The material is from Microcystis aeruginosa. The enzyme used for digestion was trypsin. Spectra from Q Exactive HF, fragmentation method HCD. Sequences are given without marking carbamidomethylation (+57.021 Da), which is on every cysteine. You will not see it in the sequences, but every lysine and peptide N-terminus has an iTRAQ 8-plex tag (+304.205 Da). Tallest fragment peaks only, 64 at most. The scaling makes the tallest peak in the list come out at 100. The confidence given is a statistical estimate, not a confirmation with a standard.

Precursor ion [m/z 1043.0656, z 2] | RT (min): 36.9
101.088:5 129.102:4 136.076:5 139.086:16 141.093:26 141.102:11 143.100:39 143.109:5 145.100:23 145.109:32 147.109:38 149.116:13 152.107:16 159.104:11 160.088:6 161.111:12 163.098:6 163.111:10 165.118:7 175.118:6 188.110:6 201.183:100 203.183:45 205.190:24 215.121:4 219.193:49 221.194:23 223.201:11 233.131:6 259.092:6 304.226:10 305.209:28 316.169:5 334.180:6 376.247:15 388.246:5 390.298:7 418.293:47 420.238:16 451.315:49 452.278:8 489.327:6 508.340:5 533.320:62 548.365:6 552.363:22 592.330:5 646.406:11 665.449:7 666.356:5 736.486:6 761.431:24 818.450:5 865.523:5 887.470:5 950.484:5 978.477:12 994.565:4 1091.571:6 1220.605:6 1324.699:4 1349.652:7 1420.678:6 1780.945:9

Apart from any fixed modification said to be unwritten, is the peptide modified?
No modification to report.

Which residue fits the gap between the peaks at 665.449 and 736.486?
The spacing of 71.037 matches alanine (A), whose residue mass is 71.037.

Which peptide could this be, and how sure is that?
LDIDGCIEEAITK, probability 99%

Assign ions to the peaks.
intact tag at 305.21, a1 at 390.30, b1 at 418.29, y1 at 451.32, b2 at 533.32, y2 at 552.36, b3 at 646.41, y3 at 665.45, y4 at 736.49, b4 at 761.43, b5 at 818.45, y5 at 865.52, a6 at 950.48, b6 at 978.48, y6 at 994.57, b7 at 1091.57, b8 at 1220.61, y9 at 1324.70, b9 at 1349.65, b10 at 1420.68

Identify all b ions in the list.
b1, b2, b3, b4, b5, b6, b7, b8, b9 and b10.

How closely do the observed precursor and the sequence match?
A theoretical m/z of 1043.0715 puts the error at -5.7 ppm.

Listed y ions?
y1, y2, y3, y4, y5, y6 and y9.